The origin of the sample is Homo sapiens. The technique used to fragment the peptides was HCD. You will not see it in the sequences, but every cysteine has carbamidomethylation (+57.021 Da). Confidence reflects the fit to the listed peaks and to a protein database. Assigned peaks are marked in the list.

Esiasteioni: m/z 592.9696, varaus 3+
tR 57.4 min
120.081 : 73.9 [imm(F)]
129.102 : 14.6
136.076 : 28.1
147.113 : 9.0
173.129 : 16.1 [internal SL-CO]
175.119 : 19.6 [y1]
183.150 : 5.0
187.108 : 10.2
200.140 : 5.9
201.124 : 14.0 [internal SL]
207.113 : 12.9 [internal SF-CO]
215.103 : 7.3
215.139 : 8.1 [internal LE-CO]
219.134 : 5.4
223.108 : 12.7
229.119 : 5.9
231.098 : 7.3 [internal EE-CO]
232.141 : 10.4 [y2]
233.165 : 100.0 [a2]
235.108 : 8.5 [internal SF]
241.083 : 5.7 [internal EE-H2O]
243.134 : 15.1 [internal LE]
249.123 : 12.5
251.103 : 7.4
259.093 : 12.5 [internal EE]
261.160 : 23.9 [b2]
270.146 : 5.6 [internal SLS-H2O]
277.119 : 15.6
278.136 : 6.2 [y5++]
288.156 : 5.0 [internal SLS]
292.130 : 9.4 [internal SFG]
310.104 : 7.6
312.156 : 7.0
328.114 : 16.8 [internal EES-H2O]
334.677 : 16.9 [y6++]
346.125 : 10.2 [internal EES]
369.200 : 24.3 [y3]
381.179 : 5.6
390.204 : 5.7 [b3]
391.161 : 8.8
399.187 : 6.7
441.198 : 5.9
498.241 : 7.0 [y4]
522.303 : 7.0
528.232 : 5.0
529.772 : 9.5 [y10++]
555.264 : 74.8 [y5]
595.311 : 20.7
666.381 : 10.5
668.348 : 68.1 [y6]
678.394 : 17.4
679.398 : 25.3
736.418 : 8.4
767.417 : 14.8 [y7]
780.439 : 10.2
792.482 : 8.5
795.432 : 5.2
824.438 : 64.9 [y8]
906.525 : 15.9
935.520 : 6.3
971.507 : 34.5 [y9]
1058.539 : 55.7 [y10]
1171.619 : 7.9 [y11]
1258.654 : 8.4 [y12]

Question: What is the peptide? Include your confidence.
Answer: FLEESLSFGVLGEHGR
Chance of being right: 99%

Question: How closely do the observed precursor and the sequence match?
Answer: m/z (calc) = 592.9687; error = +1.5 ppm.

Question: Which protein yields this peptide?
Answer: Serine palmitoyltransferase 1 (SPTLC1, O15269), residues 272 to 287.

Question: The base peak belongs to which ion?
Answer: The peak at m/z 233.165 belongs to a2, i.e. the first 2 residues (FL), charge 1+, minus CO.

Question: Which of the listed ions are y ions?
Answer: y1, y2, y3, y4, y5, y6, y7, y8, y9, y10, y11 and y12.